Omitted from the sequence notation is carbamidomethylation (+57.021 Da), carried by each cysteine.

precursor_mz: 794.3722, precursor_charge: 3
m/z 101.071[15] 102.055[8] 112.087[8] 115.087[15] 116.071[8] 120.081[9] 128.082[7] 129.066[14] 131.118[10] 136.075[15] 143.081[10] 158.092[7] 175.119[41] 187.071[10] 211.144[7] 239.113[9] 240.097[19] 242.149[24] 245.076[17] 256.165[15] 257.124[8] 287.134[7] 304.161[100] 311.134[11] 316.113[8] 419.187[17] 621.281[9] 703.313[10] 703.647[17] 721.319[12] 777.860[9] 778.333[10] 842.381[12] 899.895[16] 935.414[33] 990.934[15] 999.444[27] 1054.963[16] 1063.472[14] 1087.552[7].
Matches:
  AAIQQADEIAEGSYRPFDDER - high
Mods: none | Calculated monoisotopic mass: 2380.0931 Da | From protein: Bm9393, isoform a (Bm9393, A0A0J9XRG8) | Location: 460-480 | Organism: Brugia malayi | Measured neutral mass: 2380.095 Da | Residues whose order the peaks leave open: A10-E11, G12-R15, P16-D18
Interpreted peaks:
101.071,imm. Q
102.055,imm. E
112.087,imm. R-NH3
115.087,a2
120.081,imm. F
136.075,imm. Y
143.081,b2
158.092,y1-NH3
175.119,y1
187.071,internal-AD
242.149,internal-IQ
245.076,internal-DE
256.165,b3
257.124,internal-QQ
287.134,y2-NH3
304.161,y2
316.113,internal-ADE
419.187,y3
621.281,y10++
721.319,y12++
777.860,y13++
778.333,y6
842.381,y14++
899.895,y15++
935.414,y16++
990.934,y17-NH3++
999.444,y17++
1054.963,y18-NH3++
1063.472,y18++

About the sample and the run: Sample origin: Brugia malayi. Recorded for this sample: material: microfilariae; time: microfilariae; treatment: PNGase F deglycosylation in 18O water; extract: total tryptic peptides (no enrichment). Enzyme: trypsin. The peptide ions were fragmented by HCD; the mass spectrometer was Q Exactive.